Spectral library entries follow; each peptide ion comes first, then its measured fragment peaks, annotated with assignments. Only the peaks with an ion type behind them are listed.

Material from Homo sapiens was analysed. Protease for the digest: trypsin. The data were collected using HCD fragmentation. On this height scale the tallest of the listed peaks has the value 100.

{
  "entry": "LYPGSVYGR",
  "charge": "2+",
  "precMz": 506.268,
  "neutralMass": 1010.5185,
  "data": [[136.076, 48, "imm Y"], [175.119, 17, "y1"], [232.140, 8, "y2"], [249.160, 48, "a2"], [277.155, 9, "b2"], [359.188, 13, "y7-H2O 2+"], [368.193, 100, "y7 2+"], [395.203, 7, "y3"], [581.304, 23, "y5"], [638.326, 38, "y6"], [735.379, 82, "y7"]]
}
Probability: 0.99

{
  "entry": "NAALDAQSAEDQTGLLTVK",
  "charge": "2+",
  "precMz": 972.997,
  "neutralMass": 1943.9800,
  "data": [[186.087, 58, "b2"], [229.130, 19, "a3"], [257.125, 100, "b3"], [347.229, 21, "y3"], [460.312, 19, "y4"], [485.238, 14, "b5"], [539.247, 13, "b6-NH3"], [1103.585, 31, "y10"], [1174.622, 22, "y11"], [1175.631, 23, "y11 isotope"], [1261.666, 66, "y12"], [1389.711, 24, "y13"], [1460.741, 16, "y14"], [1575.786, 35, "y15"], [1688.864, 15, "y16"]]
}
Probability: 0.99

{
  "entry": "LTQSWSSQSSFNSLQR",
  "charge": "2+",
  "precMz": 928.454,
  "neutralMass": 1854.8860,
  "data": [[101.072, 27, "imm Q"], [159.092, 11, "imm W"], [175.119, 24, "y1"], [187.144, 12, "a2"], [197.129, 14, "b2-H2O"], [216.098, 13, "internal-QS"], [274.119, 12, "internal-SW"], [303.178, 22, "y2"], [325.188, 31, "b3-H2O"], [430.229, 22, "b4"], [503.297, 15, "y4"], [598.300, 21, "b5-H2O"], [617.339, 18, "y5"], [764.404, 25, "y6"], [812.379, 14, "y14-H2O 2+"], [851.436, 40, "y7"], [938.466, 68, "y8"], [1066.529, 19, "y9"], [1136.533, 12, "y10-NH3"], [1153.558, 64, "y10"], [1223.564, 22, "y11-NH3"], [1240.595, 100, "y11"], [1426.671, 37, "y12"], [1496.664, 12, "y13-NH3"], [1513.698, 32, "y13"]]
}
Probability: 0.99

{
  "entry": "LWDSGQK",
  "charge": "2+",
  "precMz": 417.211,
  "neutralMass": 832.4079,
  "data": [[101.072, 6, "imm Q"], [129.103, 32, "y1-H2O"], [130.087, 14, "y1-NH3"], [147.113, 30, "y1"], [159.092, 11, "imm W"], [272.176, 37, "a2"], [300.171, 15, "b2"], [332.194, 9, "y3"], [352.156, 16, "y6-NH3 2+"], [419.225, 36, "y4"], [516.242, 6, "y5-H2O"], [517.226, 7, "y5-NH3"], [534.253, 100, "y5"], [703.309, 8, "y6-NH3"], [720.331, 64, "y6"]]
}
Probability: 0.99

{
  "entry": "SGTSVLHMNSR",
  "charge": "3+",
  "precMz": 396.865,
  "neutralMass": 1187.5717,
  "data": [[104.053, 38, "imm M"], [110.072, 87, "imm H"], [117.066, 39, "a2"], [145.061, 29, "b2"], [175.119, 59, "y1"], [322.651, 86, "y5 2+"], [376.194, 35, "y3"], [379.192, 56, "y6 2+"], [463.236, 27, "y8-H2O 2+"], [472.247, 60, "y8 2+"], [507.236, 82, "y4"], [542.271, 33, "y10-H2O 2+"], [644.292, 100, "y5"], [757.380, 50, "y6"]]
}
Probability: 0.99